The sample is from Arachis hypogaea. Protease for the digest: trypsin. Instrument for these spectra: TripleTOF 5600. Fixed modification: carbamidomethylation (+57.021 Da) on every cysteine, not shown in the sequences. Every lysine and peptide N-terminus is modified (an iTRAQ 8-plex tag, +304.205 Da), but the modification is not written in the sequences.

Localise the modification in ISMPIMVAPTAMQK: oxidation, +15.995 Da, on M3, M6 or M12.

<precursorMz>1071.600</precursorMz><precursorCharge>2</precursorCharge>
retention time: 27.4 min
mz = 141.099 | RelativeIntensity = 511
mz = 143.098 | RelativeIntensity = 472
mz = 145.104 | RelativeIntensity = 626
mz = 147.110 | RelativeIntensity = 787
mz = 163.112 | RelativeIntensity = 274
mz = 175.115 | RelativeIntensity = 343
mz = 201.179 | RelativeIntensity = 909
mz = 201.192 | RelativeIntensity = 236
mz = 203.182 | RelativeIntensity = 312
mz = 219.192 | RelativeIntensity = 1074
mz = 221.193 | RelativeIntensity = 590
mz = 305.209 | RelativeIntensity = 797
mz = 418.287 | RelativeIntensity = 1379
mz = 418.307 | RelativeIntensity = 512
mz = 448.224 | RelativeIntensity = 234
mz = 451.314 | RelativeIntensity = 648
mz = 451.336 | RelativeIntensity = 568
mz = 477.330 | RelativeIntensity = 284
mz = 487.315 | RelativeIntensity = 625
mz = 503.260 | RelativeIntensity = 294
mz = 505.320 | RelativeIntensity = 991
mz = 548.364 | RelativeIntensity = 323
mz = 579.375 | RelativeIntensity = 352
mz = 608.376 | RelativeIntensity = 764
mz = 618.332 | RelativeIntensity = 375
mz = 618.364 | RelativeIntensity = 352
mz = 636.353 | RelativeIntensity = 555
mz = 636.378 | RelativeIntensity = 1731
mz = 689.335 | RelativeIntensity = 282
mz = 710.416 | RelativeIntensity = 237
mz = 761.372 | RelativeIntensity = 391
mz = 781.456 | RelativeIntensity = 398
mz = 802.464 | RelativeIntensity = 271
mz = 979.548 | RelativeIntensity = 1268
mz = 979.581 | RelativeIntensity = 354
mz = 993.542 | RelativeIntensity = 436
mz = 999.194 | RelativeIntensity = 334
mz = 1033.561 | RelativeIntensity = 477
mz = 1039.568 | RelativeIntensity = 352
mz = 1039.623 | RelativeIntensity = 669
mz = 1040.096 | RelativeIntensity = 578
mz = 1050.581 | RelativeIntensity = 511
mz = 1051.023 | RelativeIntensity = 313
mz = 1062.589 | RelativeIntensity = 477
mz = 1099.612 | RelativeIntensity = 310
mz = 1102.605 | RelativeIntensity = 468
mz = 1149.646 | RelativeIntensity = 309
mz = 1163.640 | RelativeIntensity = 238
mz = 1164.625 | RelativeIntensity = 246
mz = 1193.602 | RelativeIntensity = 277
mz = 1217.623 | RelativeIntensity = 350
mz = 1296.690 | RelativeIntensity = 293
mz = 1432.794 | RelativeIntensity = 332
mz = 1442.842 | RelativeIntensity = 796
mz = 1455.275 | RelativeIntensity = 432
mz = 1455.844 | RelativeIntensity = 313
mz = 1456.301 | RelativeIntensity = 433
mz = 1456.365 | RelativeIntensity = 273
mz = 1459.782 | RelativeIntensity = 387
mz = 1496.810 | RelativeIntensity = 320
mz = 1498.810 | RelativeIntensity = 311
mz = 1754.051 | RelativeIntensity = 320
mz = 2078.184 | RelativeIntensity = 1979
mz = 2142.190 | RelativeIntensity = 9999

b3 at 636.378 and y9 at 1296.690 can be explained by M6 but not by M3. Take y6 at 979.548, b6 at 993.542 and y7 at 1050.581: this evidence fits M6 and not M12. Site: M6. Peptide: ISMPIM(+15.99)VAPTAMQK.

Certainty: 99%
Labelled peaks:
2142.190: precursor
636.378: b3
979.548: y6
505.320: b2
305.209: intact tag
608.376: a3
451.314: y1
487.315: b2-H2O
1050.581: y7
1062.589: precursor-H2O²⁺
1033.561: y7-NH3
993.542: b6
781.456: y4
579.375: y2
618.364: b3-H2O
1432.794: b11
1149.646: y8
1296.690: y9
477.330: a2
1163.640: b8
710.416: y3